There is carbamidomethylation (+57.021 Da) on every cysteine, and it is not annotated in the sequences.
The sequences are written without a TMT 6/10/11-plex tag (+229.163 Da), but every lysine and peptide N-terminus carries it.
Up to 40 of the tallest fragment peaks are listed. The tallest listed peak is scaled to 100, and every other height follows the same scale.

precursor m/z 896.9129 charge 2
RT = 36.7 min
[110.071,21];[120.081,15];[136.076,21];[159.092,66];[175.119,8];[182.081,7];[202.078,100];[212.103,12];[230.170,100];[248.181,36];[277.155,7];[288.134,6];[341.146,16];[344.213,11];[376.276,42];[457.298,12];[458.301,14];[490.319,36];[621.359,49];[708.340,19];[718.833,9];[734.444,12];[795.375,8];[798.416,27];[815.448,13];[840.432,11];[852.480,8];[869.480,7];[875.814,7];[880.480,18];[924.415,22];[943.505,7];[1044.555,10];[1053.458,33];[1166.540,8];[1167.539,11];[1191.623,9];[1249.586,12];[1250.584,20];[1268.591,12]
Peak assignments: y(1) 182.081 | b(4) 708.340 | b(5) 795.375 | b(6) 924.415 | b(7) 1053.458 | b(8) 1166.540 | b(9)-H2O 1249.586 | immonium Y 136.076 | immonium W 159.092 | whole tag 230.170 | b(8) M+1 1167.539
Possible identities:
- AEYDSEELTWASY | 99%
Modified residues: only the fixed ones; Formula: C78[13C]4H114N15[15N]O29; Monoisotopic mass: 1791.8042 Da; Share of listed intensity explained: 36%; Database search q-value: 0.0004; Precursor neutral mass: 1791.811 Da; Order not shown by the fragments: A1-D4, T9-S12

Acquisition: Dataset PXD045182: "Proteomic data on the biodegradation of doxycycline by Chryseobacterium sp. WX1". Source species: Chryseobacterium sp. P567. Conditions of this sample: strain: WX1; material: cells; time: 24 h; medium: doxycycline degradation medium. Cleavage enzyme: trypsin. Instrument: Orbitrap Exploris 480 (fragmentation by HCD).